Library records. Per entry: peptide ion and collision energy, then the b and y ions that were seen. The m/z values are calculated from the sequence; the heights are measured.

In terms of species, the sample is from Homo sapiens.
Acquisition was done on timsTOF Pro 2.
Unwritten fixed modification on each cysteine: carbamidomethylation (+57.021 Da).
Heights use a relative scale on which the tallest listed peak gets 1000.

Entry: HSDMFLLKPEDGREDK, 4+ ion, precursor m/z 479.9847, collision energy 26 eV
302.656(367) (y_5 2+),
340.125(449) (b_3),
471.166(361) (b_4),
473.217(1000) (y_8 2+),
535.279(320) (b_9 2+),
537.265(592) (y_9 2+),
593.807(252) (y_10 2+),
604.305(75) (y_5),
618.234(177) (b_5),
650.349(395) (y_11 2+),
657.313(68) (b_11 2+),
719.332(75) (y_6),
723.883(245) (y_12 2+),
731.318(449) (b_6),
789.403(82) (y_13 2+),
844.402(238) (b_7),
848.374(415) (y_7),
945.427(245) (y_8),
972.497(68) (b_8)

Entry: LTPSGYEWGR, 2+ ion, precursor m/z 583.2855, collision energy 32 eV
215.139(164) (b_2),
232.140(127) (y_2),
399.224(144) (b_4),
418.220(363) (y_3),
456.245(99) (b_5),
547.262(319) (y_4),
710.326(288) (y_5),
767.347(637) (y_6),
854.379(1000) (y_7),
934.430(99) (b_8),
951.432(699) (y_8),
1052.480(137) (y_9)

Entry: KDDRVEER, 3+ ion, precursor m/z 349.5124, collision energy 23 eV
304.162(218) (y_2),
344.690(426) (y_5 2+),
402.204(852) (y_6 2+),
433.204(366) (y_3),
459.717(1000) (y_7 2+),
532.273(218) (y_4)

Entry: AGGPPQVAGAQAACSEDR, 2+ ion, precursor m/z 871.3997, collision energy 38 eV
283.140(743) (b_4),
380.193(586) (b_5),
419.188(657) (y_3),
506.221(600) (y_4),
508.251(186) (b_6),
607.320(414) (b_7),
666.251(186) (y_5),
678.357(1000) (b_8),
737.288(443) (y_6),
806.416(329) (b_10),
808.325(500) (y_7),
934.474(171) (b_11),
936.384(329) (y_8),
1064.443(286) (y_10),
1076.548(643) (b_13),
1135.480(314) (y_11),
1234.548(143) (y_12)

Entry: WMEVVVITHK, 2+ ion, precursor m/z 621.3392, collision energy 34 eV
284.172(632) (y_2),
318.127(325) (b_2),
385.219(736) (y_3),
447.170(374) (b_3),
498.303(337) (y_4),
546.238(233) (b_4),
597.372(1000) (y_5),
645.307(147) (b_5),
696.440(828) (y_6),
744.375(221) (b_6),
795.509(350) (y_7),
924.551(429) (y_8),
958.507(123) (b_8),
1055.592(472) (y_9)

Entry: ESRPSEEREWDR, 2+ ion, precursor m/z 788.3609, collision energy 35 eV
290.146(1000) (y_2),
373.183(696) (b_3),
557.268(674) (b_5),
605.268(717) (y_4),
686.310(283) (b_6),
761.369(239) (y_5),
1100.497(522) (b_9),
1401.603(522) (b_11)

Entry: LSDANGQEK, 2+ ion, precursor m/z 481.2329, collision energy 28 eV
201.123(226) (b_2),
387.187(104) (b_4),
558.252(160) (b_6),
575.278(335) (y_5),
815.353(179) (b_8),
848.374(1000) (y_8)